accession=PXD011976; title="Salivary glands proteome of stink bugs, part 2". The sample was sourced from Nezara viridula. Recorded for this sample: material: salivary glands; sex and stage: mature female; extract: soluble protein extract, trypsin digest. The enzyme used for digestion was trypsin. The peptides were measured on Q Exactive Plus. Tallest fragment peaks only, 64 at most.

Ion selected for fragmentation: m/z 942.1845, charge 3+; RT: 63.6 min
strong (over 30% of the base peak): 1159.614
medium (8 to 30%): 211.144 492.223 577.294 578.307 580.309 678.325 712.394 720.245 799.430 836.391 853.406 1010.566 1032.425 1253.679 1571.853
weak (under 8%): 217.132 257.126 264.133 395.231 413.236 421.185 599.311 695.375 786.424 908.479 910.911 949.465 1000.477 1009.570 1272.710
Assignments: {"y3": 421.185, "y4": 492.223, "y6": 678.325, "y8": 836.391, "y9": 949.465, "y11": 1159.614, "y11^2+": 580.309, "y12": 1272.710, "y15": 1571.853, "y15^2+": 786.424, "y17^2+": 908.479, "b5": 599.311, "b6": 712.394, "b7": 799.430, "b9": 1009.570, "b11": 1253.679, "b6-NH3": 695.375, "internal PL": 211.144, "internal SPLP": 395.231, "internal PTTL": 413.236, "b9 iso1": 1010.566}
Putative peptide: TQQQLLSPLPFPTTLPLLSASVAC(cam)NK
Estimated confidence: fairly confident
Chemical formula: C127H210N32O38S
Share of listed intensity explained: 75%
Cleavages seen: 12 of 25
From protein: Uncharacterized protein (NEZAVI_LOCUS7377, A0A9P0H8X5)
Position in protein: 188-213
Protein's organism: Nezara viridula
Measured neutral mass: 2823.532 Da
Stretches of unproven order: T1-L5, P8-L9, P10-F11, P12-T14, P16-L17, S19-A20, S21-V22, C24-K26